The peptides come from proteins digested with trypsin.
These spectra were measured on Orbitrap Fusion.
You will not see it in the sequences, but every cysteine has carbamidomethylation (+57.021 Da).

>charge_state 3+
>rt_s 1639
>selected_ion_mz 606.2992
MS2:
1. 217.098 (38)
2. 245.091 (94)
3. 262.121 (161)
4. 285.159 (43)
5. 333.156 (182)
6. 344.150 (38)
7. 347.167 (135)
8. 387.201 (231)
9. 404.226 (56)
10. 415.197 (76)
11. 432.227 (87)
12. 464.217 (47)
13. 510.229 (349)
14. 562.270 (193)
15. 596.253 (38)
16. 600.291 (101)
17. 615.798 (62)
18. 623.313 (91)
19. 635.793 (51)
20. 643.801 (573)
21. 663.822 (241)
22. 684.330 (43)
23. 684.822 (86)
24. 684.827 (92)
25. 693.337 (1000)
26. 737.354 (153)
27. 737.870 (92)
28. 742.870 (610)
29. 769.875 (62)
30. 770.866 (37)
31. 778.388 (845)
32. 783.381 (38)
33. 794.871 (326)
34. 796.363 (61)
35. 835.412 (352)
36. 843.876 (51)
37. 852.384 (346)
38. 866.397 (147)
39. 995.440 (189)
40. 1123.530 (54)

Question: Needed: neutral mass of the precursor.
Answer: 1815.876 Da; that is (m/z − 1.00728) times 3.

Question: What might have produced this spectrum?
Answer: FNAVVYKEENLYGDR
ID confidence: confident, 99%

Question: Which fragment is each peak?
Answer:
mz,ion
347.167,y3
510.229,y4
623.313,y5
737.354,y6
866.397,y7
995.440,y8
1123.530,y9
562.270,y9++
643.801,y10++
693.337,y11++
742.870,y12++
778.388,y13++
835.412,y14++
262.121,b2
333.156,b3
432.227,b4
684.330,y11-H2O++
684.827,y11-NH3++
769.875,y13-NH3++
245.091,b2-NH3
415.197,b4-NH3
404.226,a4
600.291,precursor-H2O+++

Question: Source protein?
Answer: Gliding motility protein GldO (BB050_00766, A0A1G5KDD9, Flavobacterium anhuiense), residues 281 to 295.

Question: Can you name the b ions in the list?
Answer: b2, b3 and b4.